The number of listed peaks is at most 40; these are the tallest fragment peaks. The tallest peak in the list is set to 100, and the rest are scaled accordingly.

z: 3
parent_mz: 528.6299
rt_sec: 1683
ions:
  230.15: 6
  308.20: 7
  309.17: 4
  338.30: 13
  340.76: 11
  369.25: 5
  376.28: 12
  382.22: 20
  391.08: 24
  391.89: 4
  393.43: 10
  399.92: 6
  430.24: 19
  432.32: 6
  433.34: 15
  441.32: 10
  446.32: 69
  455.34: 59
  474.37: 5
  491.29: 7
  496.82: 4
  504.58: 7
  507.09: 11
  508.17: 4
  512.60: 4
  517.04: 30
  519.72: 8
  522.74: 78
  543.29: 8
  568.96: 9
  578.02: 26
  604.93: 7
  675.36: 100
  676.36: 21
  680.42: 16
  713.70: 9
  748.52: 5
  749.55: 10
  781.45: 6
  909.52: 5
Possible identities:
- (tmt)-AEIHTQPSDK(tmt), 99%
Modified residues: a TMT 6/10/11-plex tag on the N-terminus and a TMT 6/10/11-plex tag on K10; Share of listed intensity explained: 77%; Bonds covered: 7 of 9; Protein: Uncharacterized protein (Q8BR82); Position in protein: 650-659; Species: Mus musculus; Observed mass: 1582.868 Da
Fragment matches: 675.36 (y4), 522.74 (prec-18^3+), 446.32 (b6-18^2+), 455.34 (b6^2+), 578.02 (y8^2+), 391.08 (b5^2+), 676.36 (y4 13C), 382.22 (b5-18^2+), 430.24 (b2), 680.42 (b4), 338.30 (y4^2+), 376.28 (y1), 340.76 (b4^2+), 393.43 (y5-18^2+), 568.96 (y8-18^2+), 543.29 (b3), 491.29 (y2), 604.93 (b9^2+), 781.45 (b5), 909.52 (b6)

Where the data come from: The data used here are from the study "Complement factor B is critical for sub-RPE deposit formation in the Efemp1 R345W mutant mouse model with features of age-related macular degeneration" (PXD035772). Source species: Mus musculus. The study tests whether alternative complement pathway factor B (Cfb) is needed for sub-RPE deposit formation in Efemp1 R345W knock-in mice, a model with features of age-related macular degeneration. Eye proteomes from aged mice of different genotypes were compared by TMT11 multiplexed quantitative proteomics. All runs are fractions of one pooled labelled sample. Cleavage enzyme: trypsin. These are CID spectra acquired on Orbitrap Fusion Lumos. Fragment masses are of low resolution, good to about 0.5 m/z.